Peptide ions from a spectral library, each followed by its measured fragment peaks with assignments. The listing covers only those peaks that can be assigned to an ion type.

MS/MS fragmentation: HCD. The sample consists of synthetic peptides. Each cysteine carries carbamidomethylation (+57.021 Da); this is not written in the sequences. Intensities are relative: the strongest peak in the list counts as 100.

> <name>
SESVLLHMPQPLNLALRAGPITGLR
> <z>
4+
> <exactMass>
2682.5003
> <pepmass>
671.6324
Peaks
189.087, 33% "a2"; 217.082, 51% "b2"; 226.119, 2% "int PQ"; 286.103, 6% "b3-H2O"; 304.114, 10% "b3"
375.187, 2% "a4"; 382.189, 2% "int LHM"; 385.172, 10% "b4-H2O"; 403.183, 5% "b4"; 495.279, 2% "int LLHM"
498.256, 3% "b5-H2O"; 516.265, 3% "b5"; 521.323, 31% "y15 3+"; 527.330, 3% "y10 2+"; 552.780, 7% "b10-H2O 2+"
561.785, 15% "b10 2+"; 596.361, 10% "y17 3+"; 610.310, 6% "b11 2+"; 619.392, 8% "y12 2+"; 640.041, 5% "y18 3+"
657.845, 2% "b12-H2O 2+"; 666.856, 7% "b12 2+"; 667.132, 21% "p-H2O 4+"; 667.379, 33% "p-NH3 4+"; 667.631, 30% "p-NH3 4+ iso1"
676.413, 42% "y13 2+"; 685.728, 12% "y19 3+"; 723.423, 16% "y20 3+"; 732.956, 6% "y14 2+"; 761.117, 31% "y21 3+"
766.412, 3% "b7"; 780.417, 3% "b14 2+"; 781.482, 69% "y15 2+"; 794.140, 16% "y22 3+"; 823.151, 100% "y23 3+"
845.514, 2% "y16 2+"; 894.038, 17% "y17 2+"; 897.450, 5% "b8"; 959.560, 4% "y18 2+"; 1122.564, 8% "b10"
END
Match confidence: 0.99